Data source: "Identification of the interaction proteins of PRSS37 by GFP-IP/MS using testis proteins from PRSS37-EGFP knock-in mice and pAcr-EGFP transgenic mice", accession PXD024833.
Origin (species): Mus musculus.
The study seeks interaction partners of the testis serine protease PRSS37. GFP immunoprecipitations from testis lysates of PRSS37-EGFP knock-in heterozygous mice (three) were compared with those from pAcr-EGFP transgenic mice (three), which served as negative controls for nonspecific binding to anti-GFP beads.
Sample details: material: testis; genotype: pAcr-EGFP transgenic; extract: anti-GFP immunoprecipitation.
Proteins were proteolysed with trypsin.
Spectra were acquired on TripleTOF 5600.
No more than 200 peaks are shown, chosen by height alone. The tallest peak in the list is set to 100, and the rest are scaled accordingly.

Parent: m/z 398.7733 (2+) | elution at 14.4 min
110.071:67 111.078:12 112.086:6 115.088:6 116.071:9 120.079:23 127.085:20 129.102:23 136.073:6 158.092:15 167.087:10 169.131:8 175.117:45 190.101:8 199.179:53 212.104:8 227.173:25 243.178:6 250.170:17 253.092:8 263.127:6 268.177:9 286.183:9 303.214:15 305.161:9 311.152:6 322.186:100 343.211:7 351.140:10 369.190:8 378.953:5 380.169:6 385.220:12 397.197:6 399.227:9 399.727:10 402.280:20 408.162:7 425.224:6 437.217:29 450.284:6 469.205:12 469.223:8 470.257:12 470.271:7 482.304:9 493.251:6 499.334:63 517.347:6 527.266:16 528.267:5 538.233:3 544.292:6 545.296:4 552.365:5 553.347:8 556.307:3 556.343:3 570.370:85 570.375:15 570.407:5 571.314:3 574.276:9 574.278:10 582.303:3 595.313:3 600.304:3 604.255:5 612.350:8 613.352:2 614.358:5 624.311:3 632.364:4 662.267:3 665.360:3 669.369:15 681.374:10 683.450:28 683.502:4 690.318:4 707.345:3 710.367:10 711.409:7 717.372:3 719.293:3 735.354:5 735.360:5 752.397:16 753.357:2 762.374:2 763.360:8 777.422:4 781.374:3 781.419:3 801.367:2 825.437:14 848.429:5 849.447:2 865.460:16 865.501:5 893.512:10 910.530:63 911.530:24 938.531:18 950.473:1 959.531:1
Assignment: LLAPVKR
Confidence: firm
Precursor error: -1.3 ppm
Intensity explained: 30%
Backbone bonds with an ion: 6 of 6
Organism: Mus musculus
Observed mass: 795.532 Da
Order taken from the database: none
Assigned peaks:
175.117: y1+ +R
303.214: y2+ +K
402.280: y3+ +V
499.334: y4+ +P
250.170: y4++
570.370: y5+ +A
683.450: y6+ +L
227.173: b2+ +LL
158.092: y1-NH3+
286.183: y2-NH3+
482.304: y4-NH3+
553.347: y5-NH3+
199.179: a2+
112.086: Imm-R-NH3